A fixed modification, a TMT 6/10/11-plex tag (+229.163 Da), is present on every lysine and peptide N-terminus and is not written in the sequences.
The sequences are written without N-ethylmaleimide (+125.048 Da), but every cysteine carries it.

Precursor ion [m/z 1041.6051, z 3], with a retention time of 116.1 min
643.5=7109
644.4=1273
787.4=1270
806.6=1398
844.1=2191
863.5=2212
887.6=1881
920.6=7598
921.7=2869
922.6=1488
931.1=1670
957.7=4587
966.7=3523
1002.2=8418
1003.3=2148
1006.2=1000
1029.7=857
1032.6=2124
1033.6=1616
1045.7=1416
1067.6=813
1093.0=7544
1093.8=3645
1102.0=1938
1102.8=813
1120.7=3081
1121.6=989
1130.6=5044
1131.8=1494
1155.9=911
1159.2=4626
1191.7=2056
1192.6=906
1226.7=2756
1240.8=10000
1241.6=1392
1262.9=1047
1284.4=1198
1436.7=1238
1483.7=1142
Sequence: NISMKPPISFLSSAASLGGYPLGK
Confidence: 99%
Mass error: +3.7 ppm; Bond coverage: 13 of 23; Source protein: Pleckstrin homology-like domain family B member 2 (Phldb2, Q8K1N2); Location: 101-124; Neutral mass: 3121.793 Da; Stretches of unproven order: N1-K5, I8-F10, P21-K24
Peak annotations:
643.5=7109 = y4
644.4=1273 = y4 iso1
787.4=1270 = b10++
806.6=1398 = y5
844.1=2191 = b11++
863.5=2212 = y6
887.6=1881 = b12++
920.6=7598 = y7
921.7=2869 = y7 iso1
922.6=1488 = ?
931.1=1670 = b13++
957.7=4587 = b14-H2O++
966.7=3523 = b14++
1002.2=8418 = b15++
1003.3=2148 = ?
1006.2=1000 = ?
1029.7=857 = ?
1032.6=2124 = b5
1033.6=1616 = y8
1045.7=1416 = b16++
1067.6=813 = ?
1093.0=7544 = ?
1093.8=3645 = ?
1102.0=1938 = ?
1102.8=813 = ?
1120.7=3081 = y9
1121.6=989 = y9 iso1
1130.6=5044 = b18++
1131.8=1494 = ?
1155.9=911 = ?
1159.2=4626 = b19++
1191.7=2056 = y10
1192.6=906 = y10 iso1
1226.7=2756 = b7
1240.8=10000 = b20++
1241.6=1392 = ?
1262.9=1047 = ?
1284.4=1198 = ?
1436.7=1238 = y13
1483.7=1142 = ?

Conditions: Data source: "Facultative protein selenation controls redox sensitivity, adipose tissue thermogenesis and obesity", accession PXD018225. The material is from Mus musculus. Proteolysis was carried out with trypsin. For these measurements the instrument was LTQ Orbitrap Velos and fragmentation was done by CID. Expect fragment mass errors of up to 0.5 m/z.